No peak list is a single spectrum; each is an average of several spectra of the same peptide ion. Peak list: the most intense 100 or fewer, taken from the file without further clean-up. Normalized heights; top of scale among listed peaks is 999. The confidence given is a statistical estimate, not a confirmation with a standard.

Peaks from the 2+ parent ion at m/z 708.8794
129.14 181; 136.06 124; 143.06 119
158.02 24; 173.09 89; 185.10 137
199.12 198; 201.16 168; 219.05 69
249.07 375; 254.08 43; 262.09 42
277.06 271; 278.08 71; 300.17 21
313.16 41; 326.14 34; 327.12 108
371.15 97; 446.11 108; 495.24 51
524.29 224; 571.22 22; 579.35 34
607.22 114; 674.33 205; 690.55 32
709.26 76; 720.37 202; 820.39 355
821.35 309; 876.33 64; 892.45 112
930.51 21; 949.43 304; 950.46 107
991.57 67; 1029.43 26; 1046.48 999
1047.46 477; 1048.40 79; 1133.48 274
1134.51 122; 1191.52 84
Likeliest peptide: VALSPGGDLMLTSR
ID confidence: confident, 99%
Other contenders: none close
PTMs: none; Elemental formula: C60H105N17O20S; Monoisotopic mass: 1415.7442 Da; Share of listed intensity explained: 45%
Annotation:
143.06 a2
158.02 y1-NH3
262.09 y2
371.15 b4
607.22 y5
720.37 y6
892.45 y8
949.43 y9
950.46 y9 M+1
1029.43 y10-NH3
1046.48 y10
1047.46 y10 M+1
1133.48 y11
1134.51 y11 M+1

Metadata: The sample originates from Zea mays. Fragment ions were generated by HCD. The fragment scans are low resolution (about ±0.5 m/z).